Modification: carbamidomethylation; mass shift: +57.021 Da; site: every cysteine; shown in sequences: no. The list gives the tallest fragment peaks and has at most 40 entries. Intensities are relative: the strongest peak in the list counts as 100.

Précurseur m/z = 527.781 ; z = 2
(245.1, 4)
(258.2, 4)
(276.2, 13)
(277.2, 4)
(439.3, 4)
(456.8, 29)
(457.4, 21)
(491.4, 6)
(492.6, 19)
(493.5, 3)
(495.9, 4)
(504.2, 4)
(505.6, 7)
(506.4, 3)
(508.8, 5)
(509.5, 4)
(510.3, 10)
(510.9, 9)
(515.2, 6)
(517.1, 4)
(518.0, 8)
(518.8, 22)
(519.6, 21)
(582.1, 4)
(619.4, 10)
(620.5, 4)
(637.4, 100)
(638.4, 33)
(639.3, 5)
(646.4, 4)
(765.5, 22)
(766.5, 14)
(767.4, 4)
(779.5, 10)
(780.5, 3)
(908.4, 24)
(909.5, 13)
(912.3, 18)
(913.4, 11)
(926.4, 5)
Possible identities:
1) AAFKPTYEK, probability 0.99
Modifications: none
Explained intensity: 71%
Cleavages seen: 8 of 8
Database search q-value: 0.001
Precursor neutral mass: 1053.547 Da
Annotation: 276.2 y2; 439.3 y3; 637.4 y5; 765.5 y6; 912.3 y7; 456.8 y7²⁺; 492.6 y8²⁺; 515.2 b5; 779.5 b7; 908.4 b8; 619.4 y5-H2O; 518.8 precursor-H2O²⁺; 620.5 y5-H2O isotope; 638.4 y5 isotope; 766.5 y6 isotope; 780.5 b7 isotope; 909.5 b8 isotope; 913.4 y7 isotope

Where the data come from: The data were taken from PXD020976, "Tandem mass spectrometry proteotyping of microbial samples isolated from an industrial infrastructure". Cleavage enzyme: trypsin. Tandem mass spectra were obtained on LTQ Orbitrap. Fragment tolerance: 0.5 m/z.